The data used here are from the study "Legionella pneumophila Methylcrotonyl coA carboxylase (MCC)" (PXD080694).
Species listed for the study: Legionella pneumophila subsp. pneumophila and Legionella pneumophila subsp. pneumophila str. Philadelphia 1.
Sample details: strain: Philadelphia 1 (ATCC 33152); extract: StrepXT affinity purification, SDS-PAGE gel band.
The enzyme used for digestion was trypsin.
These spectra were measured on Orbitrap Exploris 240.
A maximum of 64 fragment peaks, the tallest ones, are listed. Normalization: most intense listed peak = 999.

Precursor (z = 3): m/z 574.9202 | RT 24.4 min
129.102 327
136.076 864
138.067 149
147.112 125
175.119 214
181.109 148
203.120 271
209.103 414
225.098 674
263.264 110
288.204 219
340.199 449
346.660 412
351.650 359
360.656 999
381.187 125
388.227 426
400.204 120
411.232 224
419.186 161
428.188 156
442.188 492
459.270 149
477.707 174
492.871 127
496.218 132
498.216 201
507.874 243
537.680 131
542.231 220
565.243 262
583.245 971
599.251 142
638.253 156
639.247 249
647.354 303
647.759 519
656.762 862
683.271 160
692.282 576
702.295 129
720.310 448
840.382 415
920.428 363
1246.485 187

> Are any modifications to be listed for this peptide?
None to report.

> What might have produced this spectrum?
HSGVSDHYAENDAHAL [firm, 99%]

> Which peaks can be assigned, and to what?
340.199	y3+
411.232	y4+
840.382	y8+
225.098	b2+
381.187	b4+
583.245	b6+
720.310	b7+
360.656	b7++
442.188	b8++
477.707	b9++
542.231	b10++
599.251	b11++
656.762	b12++
692.282	b13++
565.243	b6-H2O+
702.295	b7-H2O+
351.650	b7-H2O++
647.759	b12-H2O++
683.271	b13-H2O++
181.109	internal AH-CO
209.103	internal AH
136.076	imm. Y

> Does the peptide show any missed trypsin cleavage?
No missed cleavages.

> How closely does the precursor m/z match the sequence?
Error -0.4 ppm vs. calculated m/z 574.9204.

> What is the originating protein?
Propionyl CoA carboxylase beta subunit (lpg1827, Q5ZUH1, Legionella pneumophila), residues 241 to 256.

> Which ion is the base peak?
For m/z 360.656, the assignment is b7++: the first 7 residues (HSGVSDH), charge 2+.